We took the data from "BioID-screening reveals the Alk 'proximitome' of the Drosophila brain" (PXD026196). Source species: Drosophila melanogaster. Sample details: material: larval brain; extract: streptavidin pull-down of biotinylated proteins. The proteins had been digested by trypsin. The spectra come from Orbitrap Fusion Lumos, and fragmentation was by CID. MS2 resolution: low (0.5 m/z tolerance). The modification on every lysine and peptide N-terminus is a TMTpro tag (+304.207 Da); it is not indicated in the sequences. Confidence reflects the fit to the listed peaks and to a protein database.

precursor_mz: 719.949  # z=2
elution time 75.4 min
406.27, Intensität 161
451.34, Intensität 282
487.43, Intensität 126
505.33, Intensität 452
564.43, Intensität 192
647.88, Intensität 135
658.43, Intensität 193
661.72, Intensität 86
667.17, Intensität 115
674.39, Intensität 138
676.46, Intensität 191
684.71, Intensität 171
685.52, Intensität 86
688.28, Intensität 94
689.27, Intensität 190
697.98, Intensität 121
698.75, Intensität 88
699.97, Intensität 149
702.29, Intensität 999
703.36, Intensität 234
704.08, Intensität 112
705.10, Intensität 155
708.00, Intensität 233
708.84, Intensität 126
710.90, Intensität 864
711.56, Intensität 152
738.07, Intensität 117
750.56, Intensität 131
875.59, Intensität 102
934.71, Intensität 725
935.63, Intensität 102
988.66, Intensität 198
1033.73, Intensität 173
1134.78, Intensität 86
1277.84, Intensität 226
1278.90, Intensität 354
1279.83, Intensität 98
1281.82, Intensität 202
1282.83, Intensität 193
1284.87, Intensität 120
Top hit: TVPSWLK, 95%
Mods: only the fixed ones
Theoretical neutral mass: 1437.8841 Da
Share of listed intensity explained: 43%
Backbone bonds with an ion: 5 of 6
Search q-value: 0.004
Protein match: Small ribosomal subunit protein uS15 (RpS13, Q03334)
Position in protein: 21-27
Organism: Drosophila melanogaster
Annotation: 406.27 [b1]; 451.34 [y1]; 487.43 [b2-H2O]; 505.33 [b2]; 564.43 [y2]; 689.27 [b4]; 710.90 [parent-H2O²⁺]; 750.56 [y3]; 875.59 [b5]; 934.71 [y5]; 935.63 [y5 isotope]; 988.66 [b6]; 1033.73 [y6]